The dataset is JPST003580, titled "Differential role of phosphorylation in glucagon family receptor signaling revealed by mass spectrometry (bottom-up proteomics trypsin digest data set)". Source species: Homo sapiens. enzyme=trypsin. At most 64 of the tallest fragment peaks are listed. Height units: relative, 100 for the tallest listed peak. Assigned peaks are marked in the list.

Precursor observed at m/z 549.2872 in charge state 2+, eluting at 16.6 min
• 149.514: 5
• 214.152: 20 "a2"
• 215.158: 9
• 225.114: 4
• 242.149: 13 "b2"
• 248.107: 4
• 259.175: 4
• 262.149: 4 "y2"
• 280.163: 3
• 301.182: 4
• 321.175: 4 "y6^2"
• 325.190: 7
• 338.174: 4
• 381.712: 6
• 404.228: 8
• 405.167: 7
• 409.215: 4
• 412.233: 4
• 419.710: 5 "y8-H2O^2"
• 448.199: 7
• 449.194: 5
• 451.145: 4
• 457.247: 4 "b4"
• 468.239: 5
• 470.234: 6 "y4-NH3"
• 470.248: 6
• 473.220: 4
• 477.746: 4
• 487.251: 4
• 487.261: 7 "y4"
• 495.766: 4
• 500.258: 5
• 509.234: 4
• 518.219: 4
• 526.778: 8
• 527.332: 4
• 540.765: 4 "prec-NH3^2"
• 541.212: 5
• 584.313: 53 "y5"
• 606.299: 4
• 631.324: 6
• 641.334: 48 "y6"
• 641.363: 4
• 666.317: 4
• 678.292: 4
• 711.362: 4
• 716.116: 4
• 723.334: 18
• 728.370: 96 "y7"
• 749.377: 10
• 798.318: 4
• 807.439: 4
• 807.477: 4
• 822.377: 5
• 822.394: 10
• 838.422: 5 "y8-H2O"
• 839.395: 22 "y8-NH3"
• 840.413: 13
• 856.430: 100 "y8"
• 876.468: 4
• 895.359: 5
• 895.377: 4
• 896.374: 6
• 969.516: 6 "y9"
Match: (cam)-ALQSGPPQSR
Confidence: 80%
Neutral mass: 1096.560 Da